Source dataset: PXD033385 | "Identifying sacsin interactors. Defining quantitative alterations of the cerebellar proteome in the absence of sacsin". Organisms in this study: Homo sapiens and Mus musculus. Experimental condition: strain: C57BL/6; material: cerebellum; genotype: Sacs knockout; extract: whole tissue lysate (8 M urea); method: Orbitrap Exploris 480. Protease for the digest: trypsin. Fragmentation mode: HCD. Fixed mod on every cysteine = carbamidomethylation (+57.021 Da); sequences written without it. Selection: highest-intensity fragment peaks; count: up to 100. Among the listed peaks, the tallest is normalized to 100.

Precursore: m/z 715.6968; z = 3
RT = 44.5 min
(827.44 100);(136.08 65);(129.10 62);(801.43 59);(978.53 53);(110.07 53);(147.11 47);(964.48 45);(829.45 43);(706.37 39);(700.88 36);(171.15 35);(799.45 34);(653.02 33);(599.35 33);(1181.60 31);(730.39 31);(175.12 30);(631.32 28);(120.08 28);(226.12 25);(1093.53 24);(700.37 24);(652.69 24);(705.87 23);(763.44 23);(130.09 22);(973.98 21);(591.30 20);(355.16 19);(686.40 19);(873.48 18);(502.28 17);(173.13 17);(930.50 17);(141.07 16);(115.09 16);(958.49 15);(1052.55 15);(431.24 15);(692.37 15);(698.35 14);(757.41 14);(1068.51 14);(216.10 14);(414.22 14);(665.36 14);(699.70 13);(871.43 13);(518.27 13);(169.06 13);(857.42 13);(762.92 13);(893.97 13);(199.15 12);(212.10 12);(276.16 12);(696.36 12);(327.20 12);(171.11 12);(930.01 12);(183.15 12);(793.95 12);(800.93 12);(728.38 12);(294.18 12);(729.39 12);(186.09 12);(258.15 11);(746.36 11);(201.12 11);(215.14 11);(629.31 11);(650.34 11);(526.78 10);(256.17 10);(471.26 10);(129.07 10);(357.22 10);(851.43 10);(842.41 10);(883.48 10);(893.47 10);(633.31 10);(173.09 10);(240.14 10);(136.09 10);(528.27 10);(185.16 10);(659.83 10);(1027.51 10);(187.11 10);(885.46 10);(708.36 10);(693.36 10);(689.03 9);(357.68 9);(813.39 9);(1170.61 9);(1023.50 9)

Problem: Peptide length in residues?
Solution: Residues: 18.

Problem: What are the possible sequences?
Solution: VVDRPM[+15.9949]LPQEYAVEAHFK, probability 99%

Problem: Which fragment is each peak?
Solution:
y(1)	147.11
y(2)	294.18
y(3)	431.24
y(4)	502.28
y(5)	631.32
y(6)	730.39
y(7)	801.43
y(8)	964.48
y(9)	1093.53
y(11)^2+	659.83
y(16)^2+	973.98
y(17)^2+	1023.50
b(2)	199.15
b(6)^2+	357.68
b(7)	827.44
b(7)^2+	414.22
b(9)	1052.55
b(9)^2+	526.78
b(10)	1181.60
b(10)^2+	591.30
b(12)^2+	708.36
y(1)-H2O	129.10
y(1)-NH3	130.09
b(6)-H2O	696.36
b(9)-NH3^2+	518.27
b(14)-H2O^2+	813.39
a(2)	171.15
a(7)	799.45
internal PQE	355.16
imm(H)	110.07
imm(F)	120.08
imm(Y)	136.08

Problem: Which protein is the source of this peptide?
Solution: ArfGAP with dual PH domains 1 (Adap1, E9PY16, Mus musculus), residues 354 to 371.

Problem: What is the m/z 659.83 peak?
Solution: Peak at m/z 659.83, assigned y(11)^2+: the last 11 residues (PQEYAVEAHFK), charge 2+.